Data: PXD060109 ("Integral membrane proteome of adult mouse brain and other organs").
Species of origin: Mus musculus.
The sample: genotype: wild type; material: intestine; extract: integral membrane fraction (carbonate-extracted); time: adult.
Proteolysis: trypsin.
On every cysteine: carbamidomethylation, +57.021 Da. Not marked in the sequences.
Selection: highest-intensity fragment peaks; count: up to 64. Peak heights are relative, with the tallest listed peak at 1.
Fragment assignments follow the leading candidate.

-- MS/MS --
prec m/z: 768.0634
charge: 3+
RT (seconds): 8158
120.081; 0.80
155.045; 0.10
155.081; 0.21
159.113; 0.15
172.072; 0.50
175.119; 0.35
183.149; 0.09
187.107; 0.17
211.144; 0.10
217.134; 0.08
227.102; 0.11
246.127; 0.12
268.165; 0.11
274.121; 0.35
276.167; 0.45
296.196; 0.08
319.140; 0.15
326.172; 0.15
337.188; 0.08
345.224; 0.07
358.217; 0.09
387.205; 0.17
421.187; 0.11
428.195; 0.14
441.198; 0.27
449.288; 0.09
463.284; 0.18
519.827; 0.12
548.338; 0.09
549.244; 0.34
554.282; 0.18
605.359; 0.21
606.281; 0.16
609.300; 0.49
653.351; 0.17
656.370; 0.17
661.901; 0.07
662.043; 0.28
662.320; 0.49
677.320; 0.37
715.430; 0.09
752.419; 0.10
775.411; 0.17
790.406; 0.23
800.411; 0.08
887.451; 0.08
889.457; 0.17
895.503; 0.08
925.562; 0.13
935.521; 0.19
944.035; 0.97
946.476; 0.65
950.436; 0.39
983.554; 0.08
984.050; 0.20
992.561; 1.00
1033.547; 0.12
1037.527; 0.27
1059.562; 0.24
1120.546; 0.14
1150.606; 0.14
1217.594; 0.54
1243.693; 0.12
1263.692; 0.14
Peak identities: 120.081 [F immonium]; 159.113 [a2+]; 175.119 [y1+]; 187.107 [b2+]; 268.165 [internal PGI]; 276.167 [y2+]; 296.196 [internal VVP]; 326.172 [internal PEV]; 387.205 [internal ICI]; 428.195 [internal PGIC]; 441.198 [internal PEVD]; 554.282 [internal PEVDI]; 606.281 [y5+]; 609.300 [y11++]; 653.351 [internal PEVDIV]; 677.320 [y6+]; 790.406 [y7+]; 887.451 [b8+]; 950.436 [y8+]; 1120.546 [y10+]; 1217.594 [y11+]
Best hit: SVFPEVDIVVPGICIANTDTR (99%)
Molecular formula: C101H164N26O33S; Calculated mass: 2301.1675 Da; Precursor mass error: +0.4 ppm; Explained intensity: 38%; Backbone bonds with an ion: 10 of 20; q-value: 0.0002; Protein: N-fatty-acyl-amino acid synthase/hydrolase PM20D1 (Pm20d1, Q8C165); Position in protein: 419-439; Measured neutral mass: 2301.168 Da; Stretches of unproven order: S1-V2, F3-I8, G12-I13, N17-D19
Probably mixed in: GNFPPGPRPLPLLGNLLQMDR (3+, m/z 768.09): 172.072 [b2+]; 319.140 [b3+]; 421.187 [y3+]; 549.244 [y4+]; 775.411 [y6+]; 889.457 [y7+]; 946.476 [y8+]; 1059.562 [y9+]; 1243.693 [b12+]